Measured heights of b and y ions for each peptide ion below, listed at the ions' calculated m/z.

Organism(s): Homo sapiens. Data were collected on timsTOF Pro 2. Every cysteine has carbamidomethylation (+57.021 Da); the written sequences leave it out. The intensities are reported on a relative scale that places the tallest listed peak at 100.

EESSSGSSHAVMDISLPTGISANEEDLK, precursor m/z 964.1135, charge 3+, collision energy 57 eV
[259.09,41%] = b2
[260.20,32%] = y2
[346.12,30%] = b3
[375.22,20%] = y3
[433.16,18%] = b4
[480.19,50%] = b10^2+
[504.27,32%] = y4
[588.79,50%] = y11^2+
[633.31,28%] = y5
[637.32,41%] = y12^2+
[652.76,33%] = b13^2+
[693.86,29%] = y13^2+
[747.35,32%] = y6
[751.27,24%] = b8
[752.81,46%] = b15^2+
[818.39,36%] = y7
[888.33,16%] = b9
[905.42,54%] = y8
[959.37,18%] = b10
[966.49,8%] = y18^2+
[1018.51,9%] = y9
[1058.44,30%] = b11
[1072.49,27%] = b22^2+
[1075.53,85%] = y10
[1129.52,4%] = b23^2+
[1176.57,33%] = y11
[1189.48,26%] = b12
[1258.56,24%] = b25^2+
[1273.63,100%] = y12
[1304.51,35%] = b13
[1386.71,15%] = y13
[1417.59,19%] = b14
[1473.74,25%] = y14
[1504.62,34%] = b15
[1617.71,17%] = b16
[1872.83,9%] = b19

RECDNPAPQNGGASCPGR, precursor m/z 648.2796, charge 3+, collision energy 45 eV
[576.26,90%] = y5
[675.25,67%] = b5
[704.31,31%] = y7
[761.34,51%] = y8
[772.30,59%] = b6
[843.34,52%] = b7
[875.38,79%] = y9
[1003.44,73%] = y10
[1068.45,100%] = b9
[1100.49,24%] = y11
[1268.58,85%] = y13

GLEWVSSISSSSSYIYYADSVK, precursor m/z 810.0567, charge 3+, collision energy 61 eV
[246.18,19%] = y2
[300.16,25%] = b3
[333.21,100%] = y3
[448.24,20%] = y4
[486.23,44%] = b4
[519.28,37%] = y5
[585.30,46%] = b5
[682.34,46%] = y6
[845.40,32%] = y7
[958.49,36%] = y8
[959.48,16%] = b9
[1121.55,32%] = y9
[1133.55,7%] = b11
[1556.71,19%] = y14

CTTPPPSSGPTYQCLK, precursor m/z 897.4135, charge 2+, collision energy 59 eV
[260.20,62%] = y2
[262.09,35%] = b2
[363.13,65%] = b3
[420.23,59%] = y3
[548.29,66%] = y4
[557.24,41%] = b5
[654.29,20%] = b6
[711.35,18%] = y5
[812.40,38%] = y6
[909.45,6%] = y7
[966.47,25%] = y8
[1053.50,49%] = y9
[1140.54,47%] = y10
[1237.59,41%] = y11
[1334.64,100%] = y12
[1431.69,33%] = y13

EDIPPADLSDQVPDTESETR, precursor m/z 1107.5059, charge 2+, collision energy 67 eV
[405.21,59%] = y3
[492.24,83%] = y4
[621.28,87%] = y5
[722.33,69%] = y6
[851.41,87%] = b8
[934.41,100%] = y8
[1033.48,31%] = y9
[1161.54,62%] = y10
[1276.57,58%] = y11
[1280.60,45%] = b12
[1363.60,69%] = y12
[1476.68,42%] = y13
[1591.71,82%] = y14
[1759.80,56%] = y16

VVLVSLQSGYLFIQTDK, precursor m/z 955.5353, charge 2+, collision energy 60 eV
[262.14,48%] = y2
[312.23,27%] = b3
[363.19,21%] = y3
[411.30,35%] = b4
[491.25,41%] = y4
[604.33,46%] = y5
[611.41,33%] = b6
[739.47,31%] = b7
[751.40,12%] = y6
[864.48,41%] = y7
[1027.55,20%] = y8
[1046.59,19%] = b10
[1084.57,50%] = y9
[1171.60,100%] = y10
[1299.66,48%] = y11
[1412.74,36%] = y12
[1499.77,23%] = y13
[1598.84,30%] = y14

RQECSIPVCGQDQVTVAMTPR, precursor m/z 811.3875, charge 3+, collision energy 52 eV
[781.38,11%] = y14^2+
[829.90,22%] = y15^2+
[1245.63,73%] = y11
[1302.65,51%] = y12
[1315.59,100%] = b11
[1430.62,48%] = b12

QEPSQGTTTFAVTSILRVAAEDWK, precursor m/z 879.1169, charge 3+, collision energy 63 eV
[289.13,53%] = y4^2+
[448.22,58%] = y3
[577.26,95%] = y4
[627.27,79%] = b6
[648.30,75%] = y5
[719.34,52%] = y6
[744.41,85%] = y13^2+
[779.93,100%] = y14^2+
[818.40,72%] = y7
[909.47,81%] = b17^2+
[930.42,78%] = b9
[974.51,52%] = y8
[1033.55,34%] = y19^2+
[1189.62,36%] = y22^2+
[1287.71,62%] = y11
[1487.82,12%] = y13
[1661.84,41%] = b16

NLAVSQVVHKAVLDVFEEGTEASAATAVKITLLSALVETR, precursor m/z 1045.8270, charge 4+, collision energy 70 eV
[299.17,53%] = b3
[405.21,30%] = y3
[485.27,52%] = b5
[504.28,38%] = y4
[538.81,6%] = b10^2+
[613.33,36%] = b6
[617.36,32%] = y5
[688.40,34%] = y6
[721.95,75%] = y13^2+
[737.92,100%] = b14^2+
[775.43,44%] = y7
[843.51,14%] = y16^2+
[879.03,43%] = y17^2+
[888.51,78%] = y8
[948.53,16%] = b9
[958.06,21%] = y19^2+
[1001.60,39%] = y9
[1069.07,62%] = b20^2+
[1073.11,56%] = y21^2+
[1076.62,15%] = b10
[1101.62,48%] = y22^2+
[1102.65,34%] = y10
[1147.66,39%] = b11
[1215.73,62%] = y11
[1230.66,17%] = y24^2+
[1246.73,40%] = b12
[1283.66,33%] = b25^2+
[1343.83,68%] = y12
[1353.73,15%] = y26^2+
[1442.89,13%] = y13
[1474.84,37%] = b14
[1513.93,34%] = y14
[1552.84,54%] = y30^2+
[1614.98,26%] = y15
[1616.89,30%] = y31^2+
[1686.02,37%] = y16
[1757.05,34%] = y17
[1782.47,12%] = b35^2+
[1844.09,24%] = y18